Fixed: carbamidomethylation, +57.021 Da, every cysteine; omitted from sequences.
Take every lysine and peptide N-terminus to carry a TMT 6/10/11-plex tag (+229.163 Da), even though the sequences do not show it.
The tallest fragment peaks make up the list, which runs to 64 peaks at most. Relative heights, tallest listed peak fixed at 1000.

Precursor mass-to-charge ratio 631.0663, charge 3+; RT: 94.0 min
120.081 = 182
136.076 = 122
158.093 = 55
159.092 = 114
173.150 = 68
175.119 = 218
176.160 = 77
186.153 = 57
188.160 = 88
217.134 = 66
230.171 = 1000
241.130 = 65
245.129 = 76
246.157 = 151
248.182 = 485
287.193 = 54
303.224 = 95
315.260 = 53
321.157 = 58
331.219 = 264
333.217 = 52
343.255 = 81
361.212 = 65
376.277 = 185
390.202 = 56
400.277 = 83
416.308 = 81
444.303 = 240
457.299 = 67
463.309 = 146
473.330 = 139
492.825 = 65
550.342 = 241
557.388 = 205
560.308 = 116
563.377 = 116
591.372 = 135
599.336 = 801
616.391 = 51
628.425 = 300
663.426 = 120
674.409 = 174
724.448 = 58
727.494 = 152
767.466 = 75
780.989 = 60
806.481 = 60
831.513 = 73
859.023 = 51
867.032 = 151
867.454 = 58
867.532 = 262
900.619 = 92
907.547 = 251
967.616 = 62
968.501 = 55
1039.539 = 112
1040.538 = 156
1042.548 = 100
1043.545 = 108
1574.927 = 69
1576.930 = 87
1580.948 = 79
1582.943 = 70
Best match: TILAVTRPFISSK
Match confidence: 98%
Modified residues: only the fixed ones; Precursor mass error: +3.3 ppm; Matched intensity: 41%; Bond coverage: 10 of 12; Order not fixed by the main ion series: T6-R7, P8-F9
Fragment matches:
m/z 120.08: immonium F
m/z 230.17: tag ion
m/z 303.22: a1
m/z 331.22: b1
m/z 376.28: y1
m/z 416.31: a2
m/z 444.30: b2
m/z 463.31: y2
m/z 492.83: b7^2
m/z 550.34: y3
m/z 557.39: b3
m/z 628.43: b4
m/z 663.43: y4
m/z 724.45: y11^2
m/z 727.49: b5
m/z 780.99: y12^2
m/z 907.55: y6
m/z 967.62: b7-NH3

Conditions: The sample was obtained from Mus musculus. Conditions of this sample: material: spinal cord, Triton X-100 insoluble fraction; extract: 0.5% Triton X-100 insoluble fraction. Enzymatic digestion was performed using trypsin. Which instrument? Orbitrap Fusion Lumos.